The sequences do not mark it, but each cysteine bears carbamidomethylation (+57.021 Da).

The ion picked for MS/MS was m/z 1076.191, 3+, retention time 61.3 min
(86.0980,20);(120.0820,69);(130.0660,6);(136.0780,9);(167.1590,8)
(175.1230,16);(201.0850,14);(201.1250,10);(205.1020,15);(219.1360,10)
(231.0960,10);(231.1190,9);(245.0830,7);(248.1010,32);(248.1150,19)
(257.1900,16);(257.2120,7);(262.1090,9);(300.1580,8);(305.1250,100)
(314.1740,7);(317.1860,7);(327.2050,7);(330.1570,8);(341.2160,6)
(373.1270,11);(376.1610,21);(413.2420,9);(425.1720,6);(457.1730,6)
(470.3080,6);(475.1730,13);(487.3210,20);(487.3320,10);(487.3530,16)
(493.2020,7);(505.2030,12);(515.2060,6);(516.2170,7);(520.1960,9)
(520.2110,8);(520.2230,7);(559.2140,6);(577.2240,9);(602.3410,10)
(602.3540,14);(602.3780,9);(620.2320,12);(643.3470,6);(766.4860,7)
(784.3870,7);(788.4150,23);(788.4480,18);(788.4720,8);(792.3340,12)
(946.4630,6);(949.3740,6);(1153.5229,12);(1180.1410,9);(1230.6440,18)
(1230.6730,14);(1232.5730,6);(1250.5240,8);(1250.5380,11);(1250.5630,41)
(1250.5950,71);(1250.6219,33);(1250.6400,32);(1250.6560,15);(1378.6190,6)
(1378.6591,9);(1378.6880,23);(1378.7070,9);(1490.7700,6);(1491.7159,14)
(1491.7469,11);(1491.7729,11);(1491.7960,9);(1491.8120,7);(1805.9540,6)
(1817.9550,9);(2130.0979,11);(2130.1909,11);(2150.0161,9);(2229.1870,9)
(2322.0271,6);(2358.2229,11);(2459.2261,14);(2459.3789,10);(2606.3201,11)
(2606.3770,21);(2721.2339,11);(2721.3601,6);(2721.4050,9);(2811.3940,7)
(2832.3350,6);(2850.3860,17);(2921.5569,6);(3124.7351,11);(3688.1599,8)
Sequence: [+43.0058]-GFGAEDFTEVAEIIAAALKPSYDADDLKAR (40%)
Peaks accounted for: 305.1250: b3+ | 1250.5950: y11+ | 120.0820: imm(F) | 248.1010: b2+ | 1378.6880: y12+ | 788.4150: y7+ | 376.1610: b4+ | 86.0980: imm(L/I) | 1230.6440: y23++ | 602.3540: y5+ | 620.2320: b6+ | 505.2030: b5+ | 1153.5229: y10+ | 1491.7729: y13+ | 487.3320: y4+ | 136.0780: imm(Y) | 1180.1410: y22++ | 1817.9550: y17+ | 1232.5730: y11-H2O+ | 470.3080: y4-NH3+

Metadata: The specimen is from Streptomyces globisporus. Recorded for this sample: material: mycelium; setting: rhizosphere isolate of wild medicinal plants; medium: ISP-4 broth; time: 3 days growth; extract: intracellular proteins, tryptic digest. The protease used was trypsin. The instrument was TripleTOF 5600.